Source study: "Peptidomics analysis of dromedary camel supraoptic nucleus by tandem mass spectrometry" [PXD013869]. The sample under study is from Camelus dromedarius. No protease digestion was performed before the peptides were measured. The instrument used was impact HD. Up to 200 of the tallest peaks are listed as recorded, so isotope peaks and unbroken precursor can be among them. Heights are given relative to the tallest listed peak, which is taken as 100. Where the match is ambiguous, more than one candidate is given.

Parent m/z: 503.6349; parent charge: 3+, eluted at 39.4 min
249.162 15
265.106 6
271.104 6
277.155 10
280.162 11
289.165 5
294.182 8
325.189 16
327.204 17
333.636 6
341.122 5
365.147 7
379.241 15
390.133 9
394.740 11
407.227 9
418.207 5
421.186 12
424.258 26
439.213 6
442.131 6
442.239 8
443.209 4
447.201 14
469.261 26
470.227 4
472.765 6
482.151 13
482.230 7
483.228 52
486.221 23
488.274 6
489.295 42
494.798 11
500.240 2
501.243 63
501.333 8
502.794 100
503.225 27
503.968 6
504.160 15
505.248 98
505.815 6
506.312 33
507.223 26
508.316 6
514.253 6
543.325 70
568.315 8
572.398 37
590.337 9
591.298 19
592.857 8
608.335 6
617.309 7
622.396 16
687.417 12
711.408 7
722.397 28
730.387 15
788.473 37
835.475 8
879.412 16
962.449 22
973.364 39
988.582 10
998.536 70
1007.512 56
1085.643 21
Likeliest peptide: PNLVPSITDKRIVG
Match probability: 99%
Could also be: nothing close
PTMs: none; Error: +7.0 ppm; Matched intensity: 23%; Cleavages seen: 7 of 13; Protein match: Cytochrome c oxidase subunit 5B, mitochondrial (Cadr_000029869, A0A5N4CDV7); Order taken from the database: P1-L3, K10-G14
Labelled peaks: 572.398 [y5+], 687.417 [y6+], 788.473 [y7+], 394.740 [y7++], 988.582 [y9+], 494.798 [y9++], 1085.643 [y10+], 543.325 [y10++], 592.857 [y11++], 325.189 [b3+], 424.258 [b4+], 608.335 [b6+], 407.227 [b4-NH3+], 590.337 [b6-H2O+], 327.204 [internal NLV], 514.253 [internal PSITD]